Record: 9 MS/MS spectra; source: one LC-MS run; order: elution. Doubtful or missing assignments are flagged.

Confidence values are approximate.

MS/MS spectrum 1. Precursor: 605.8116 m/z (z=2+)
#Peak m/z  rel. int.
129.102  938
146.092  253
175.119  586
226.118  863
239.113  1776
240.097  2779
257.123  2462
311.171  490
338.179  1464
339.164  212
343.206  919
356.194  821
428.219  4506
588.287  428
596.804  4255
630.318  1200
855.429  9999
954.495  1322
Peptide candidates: {"QQVPQASEPAR": "99%"}
Matched intensity: 94%
Explained peaks:
y1: 175.119
y3: 343.206
y6: 630.318
y8: 855.429
y8 2+: 428.219
y9: 954.495
b2: 257.123
b3: 356.194
b2-H2O: 239.113
b2-NH3: 240.097
b3-H2O: 338.179
b3-NH3: 339.164
parent-H2O 2+: 596.804
int. PQ: 226.118

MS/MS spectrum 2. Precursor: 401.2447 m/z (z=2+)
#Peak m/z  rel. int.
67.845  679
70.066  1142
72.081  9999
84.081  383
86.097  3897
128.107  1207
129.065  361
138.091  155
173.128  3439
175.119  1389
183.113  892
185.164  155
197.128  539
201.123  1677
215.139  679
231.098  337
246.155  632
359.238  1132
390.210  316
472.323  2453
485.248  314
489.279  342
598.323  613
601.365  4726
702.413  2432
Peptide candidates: {"VTELLAR": "99%"}
Matched intensity: 83%
Explained peaks:
y1: 175.119
y2: 246.155
y3: 359.238
y4: 472.323
y5: 601.365
y6: 702.413
b2: 201.123
b2-H2O: 183.113
a2: 173.128
int. TE: 231.098
imm. V: 72.081
imm. L/I: 86.097

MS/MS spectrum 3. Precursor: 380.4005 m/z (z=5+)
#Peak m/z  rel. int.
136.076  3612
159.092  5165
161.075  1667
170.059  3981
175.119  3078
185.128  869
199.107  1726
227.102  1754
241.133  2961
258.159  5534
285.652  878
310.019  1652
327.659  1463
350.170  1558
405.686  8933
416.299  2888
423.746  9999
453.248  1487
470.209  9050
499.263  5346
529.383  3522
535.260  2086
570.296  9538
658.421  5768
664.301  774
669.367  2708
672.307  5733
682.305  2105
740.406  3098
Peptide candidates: {"GREMAHQELGMELLKR": "99%"}
Matched intensity: 42%
Explained peaks:
y1: 175.119
y3: 416.299
y4: 529.383
y5: 658.421
y7 2+: 423.746
b6: 682.305
b7 2+: 405.686
b8 2+: 470.209
b6-H2O: 664.301

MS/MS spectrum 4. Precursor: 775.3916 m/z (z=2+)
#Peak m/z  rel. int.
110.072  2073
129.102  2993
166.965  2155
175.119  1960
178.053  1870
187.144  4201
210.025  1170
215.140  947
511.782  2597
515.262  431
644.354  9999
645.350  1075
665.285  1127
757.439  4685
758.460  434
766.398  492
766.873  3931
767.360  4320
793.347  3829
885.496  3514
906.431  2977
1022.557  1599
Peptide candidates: {"(pyro)-QTVSEHQLPLQMR": "90%"}
Matched intensity: 66%
Explained peaks:
y1: 175.119
y5: 644.354
y6: 757.439
y7: 885.496
y8: 1022.557
y8 2+: 511.782
b6: 665.285
b7: 793.347
b8: 906.431
parent-NH3 2+: 766.873
imm. H: 110.072

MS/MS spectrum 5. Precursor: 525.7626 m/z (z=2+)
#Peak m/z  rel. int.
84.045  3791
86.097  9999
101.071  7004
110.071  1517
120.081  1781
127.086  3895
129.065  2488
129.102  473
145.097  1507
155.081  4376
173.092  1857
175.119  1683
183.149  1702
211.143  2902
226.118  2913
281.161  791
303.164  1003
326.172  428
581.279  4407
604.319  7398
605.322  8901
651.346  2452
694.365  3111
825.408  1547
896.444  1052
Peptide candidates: {"GPAMLGYWR": "99%"}
Matched intensity: 42%
Explained peaks:
y1: 175.119
y4: 581.279
y5: 694.365
y6: 825.408
y7: 896.444
b2: 155.081
b3: 226.118
a2: 127.086
imm. L/I: 86.097

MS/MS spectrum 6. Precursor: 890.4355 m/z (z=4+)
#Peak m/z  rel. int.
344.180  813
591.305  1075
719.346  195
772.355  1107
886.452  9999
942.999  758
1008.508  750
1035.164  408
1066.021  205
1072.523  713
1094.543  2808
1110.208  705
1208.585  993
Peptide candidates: {"TEILNASHDLNYGDMIPEEERVVTISHGGYAK": "90%"}
Matched intensity: 98%
Explained peaks:
y7: 719.346
y16 2+: 886.452
y16 3+: 591.305
y17 2+: 942.999
y18 2+: 1008.508
y19 2+: 1066.021
y29 3+: 1072.523
y30 3+: 1110.208
b3: 344.180
b10: 1094.543
b11: 1208.585
b14 2+: 772.355

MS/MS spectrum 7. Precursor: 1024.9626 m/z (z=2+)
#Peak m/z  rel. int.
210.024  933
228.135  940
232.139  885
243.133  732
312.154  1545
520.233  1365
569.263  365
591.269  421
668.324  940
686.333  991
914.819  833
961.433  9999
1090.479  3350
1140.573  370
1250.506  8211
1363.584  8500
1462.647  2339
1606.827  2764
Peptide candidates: {"ESLEQVLC(cam)EPC(cam)LAC(cam)QGR": "50%", "ESLEQVLC(cam)EPC(cam)IAC(cam)QGR": "50%"}
I/L variants: identical fragment masses.
Explained peaks under the best match:
y2: 232.139
y4: 520.233
y5: 591.269
y8: 961.433
y9: 1090.479
y10: 1250.506
y11: 1363.584
y12: 1462.647
b6: 686.333
b3-H2O: 312.154
b5-H2O: 569.263
b6-H2O: 668.324
int. QV: 228.135
int. LE: 243.133

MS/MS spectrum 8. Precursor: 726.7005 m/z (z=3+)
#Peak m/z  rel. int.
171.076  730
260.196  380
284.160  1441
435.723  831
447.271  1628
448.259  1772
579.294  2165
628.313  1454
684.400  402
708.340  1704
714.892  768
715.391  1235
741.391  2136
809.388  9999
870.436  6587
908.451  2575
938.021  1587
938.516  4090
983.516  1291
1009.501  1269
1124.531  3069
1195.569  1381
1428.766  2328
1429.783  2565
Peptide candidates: {"AAKPEMIELADTVTEMGMLK": "99%"}
Matched intensity: 69%
Explained peaks:
y2: 260.196
y4: 448.259
y5: 579.294
y6: 708.340
y7: 809.388
y8: 908.451
y9: 1009.501
y10: 1124.531
y11: 1195.569
b6: 628.313
b7: 741.391
b8: 870.436
b8 2+: 435.723
b9: 983.516

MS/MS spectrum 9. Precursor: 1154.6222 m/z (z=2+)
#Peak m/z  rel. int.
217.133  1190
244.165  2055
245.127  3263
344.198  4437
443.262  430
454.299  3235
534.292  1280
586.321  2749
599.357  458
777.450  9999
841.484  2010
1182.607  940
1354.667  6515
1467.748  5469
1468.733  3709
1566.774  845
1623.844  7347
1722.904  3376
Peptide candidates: {"ELPFVVGVLGDFSGNPPEPLPK": "90%"}
Matched intensity: 92%
Explained peaks:
y2: 244.165
y4: 454.299
y7: 777.450
y11: 1182.607
y13: 1354.667
y14: 1467.748
y16: 1623.844
y17: 1722.904
b5: 586.321
b8: 841.484
int. PF-CO: 217.133
int. PF: 245.127
int. PFV: 344.198
int. PFVV: 443.262
int. PPEPL: 534.292
int. PFVVGV: 599.357

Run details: Source species: Pseudomonas putida KT2440. The proteins underwent trypsin digestion. Instrument of acquisition: LTQ Orbitrap XL.